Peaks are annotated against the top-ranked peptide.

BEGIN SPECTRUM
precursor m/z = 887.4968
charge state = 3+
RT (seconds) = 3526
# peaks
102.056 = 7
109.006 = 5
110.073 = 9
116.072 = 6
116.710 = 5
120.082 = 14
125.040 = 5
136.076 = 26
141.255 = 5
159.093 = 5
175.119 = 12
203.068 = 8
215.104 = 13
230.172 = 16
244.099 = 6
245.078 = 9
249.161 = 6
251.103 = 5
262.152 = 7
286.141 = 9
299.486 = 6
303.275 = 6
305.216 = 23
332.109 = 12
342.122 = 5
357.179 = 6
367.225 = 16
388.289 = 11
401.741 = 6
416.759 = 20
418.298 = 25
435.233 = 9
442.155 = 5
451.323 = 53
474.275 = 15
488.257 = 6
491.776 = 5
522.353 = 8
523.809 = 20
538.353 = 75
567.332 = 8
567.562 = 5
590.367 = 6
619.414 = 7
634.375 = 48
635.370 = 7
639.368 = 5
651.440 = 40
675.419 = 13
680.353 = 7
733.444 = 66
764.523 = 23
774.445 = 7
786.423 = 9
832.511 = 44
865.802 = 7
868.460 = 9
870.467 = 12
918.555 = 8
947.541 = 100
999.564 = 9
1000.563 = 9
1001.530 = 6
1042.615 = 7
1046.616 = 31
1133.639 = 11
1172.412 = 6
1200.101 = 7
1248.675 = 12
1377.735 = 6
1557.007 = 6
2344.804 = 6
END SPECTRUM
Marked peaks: {"immonium E": 102.06, "immonium Y": 136.08, "int. SD": 203.07, "int. DV": 215.10, "int. DE": 245.08, "int. GLD": 286.14, "intact tag": 305.22, "int. SDE": 332.11, "int. AGLD": 357.18, "b1": 418.30, "y1": 451.32, "y2": 538.35, "b3": 634.38, "y3": 651.44, "b4": 733.44, "y4": 764.52, "b5": 832.51, "b6": 947.54, "y6": 1042.62, "b7": 1046.62, "b8": 1133.64, "b9": 1248.68}
ID: (+304.21)-LTDVVDVSDEAGLDYLLSK(+304.21)
Probability: 0.99
Other possibilities: none close
Mods: a TMTpro tag on the N-terminus and a TMTpro tag on K19 | Precursor error: +8.7 ppm | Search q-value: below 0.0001 | Protein match: Synemin (Synm, Q70IV5) | Protein positions: 694-712 | Observed mass: 2659.469 Da

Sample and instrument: The analysed material came from Mus musculus. Conditions of this sample: material: medial prefrontal cortex. Proteolysis: trypsin. Which instrument? Orbitrap Fusion Lumos.